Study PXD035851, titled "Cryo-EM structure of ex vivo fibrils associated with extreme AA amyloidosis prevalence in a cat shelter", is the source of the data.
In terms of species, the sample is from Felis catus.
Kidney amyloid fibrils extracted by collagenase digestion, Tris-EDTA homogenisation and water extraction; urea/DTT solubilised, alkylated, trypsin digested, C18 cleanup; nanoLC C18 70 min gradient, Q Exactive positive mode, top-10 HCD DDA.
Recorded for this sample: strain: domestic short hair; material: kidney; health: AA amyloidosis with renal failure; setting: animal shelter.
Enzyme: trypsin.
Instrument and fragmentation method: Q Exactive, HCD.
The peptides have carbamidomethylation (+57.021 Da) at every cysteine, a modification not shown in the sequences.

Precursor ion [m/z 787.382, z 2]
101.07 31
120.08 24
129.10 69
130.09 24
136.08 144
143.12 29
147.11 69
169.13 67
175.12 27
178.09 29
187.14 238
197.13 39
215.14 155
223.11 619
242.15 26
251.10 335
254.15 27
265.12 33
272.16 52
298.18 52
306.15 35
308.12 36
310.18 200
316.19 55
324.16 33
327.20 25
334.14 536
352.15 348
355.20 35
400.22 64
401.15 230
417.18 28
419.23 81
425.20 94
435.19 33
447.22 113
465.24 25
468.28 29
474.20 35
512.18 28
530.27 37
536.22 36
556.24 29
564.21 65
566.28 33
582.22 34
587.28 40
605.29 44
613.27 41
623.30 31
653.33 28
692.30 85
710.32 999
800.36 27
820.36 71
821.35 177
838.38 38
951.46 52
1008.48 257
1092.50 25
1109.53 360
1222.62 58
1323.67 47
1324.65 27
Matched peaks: 101.07: imm Q; 129.10: y1-H2O; 130.09: y1-NH3; 136.08: imm Y; 147.11: y1; 187.14: int. TI-CO; 197.13: int. TI-H2O; 215.14: int. TI; 223.11: a2; 242.15: int. LQ; 251.10: b2; 254.15: int. ITG-H2O; 265.12: int. YT; 272.16: int. ITG; 298.18: int. TIT-H2O; 310.18: y2; 316.19: int. TIT; 324.16: a3; 334.14: b3-H2O; 352.15: b3; 400.22: int. TGLQ; 401.15: int. PGMD; 425.20: y3; 447.22: b4-H2O; 465.24: b4; 556.24: y4; 564.21: int. PGMDY; 566.28: b5; 605.29: b6-H2O; 613.27: y5; 623.30: b6; 653.33: y12-H2O 2+; 692.30: y6-H2O; 710.32: y6; 820.36: y7-H2O; 821.35: y7-NH3; 838.38: y7; 951.46: y8; 1008.48: y9; 1092.50: y10-NH3; 1109.53: y10; 1222.62: y11; 1323.67: y12
Matches:
1. SYTITGLQPGMDYK | 0.99
Calculated monoisotopic mass: 1572.7494 Da; Share of listed intensity explained: 89%; Backbone bonds with an ion: 12 of 13; Organism: Felis catus; Observed mass: 1572.749 Da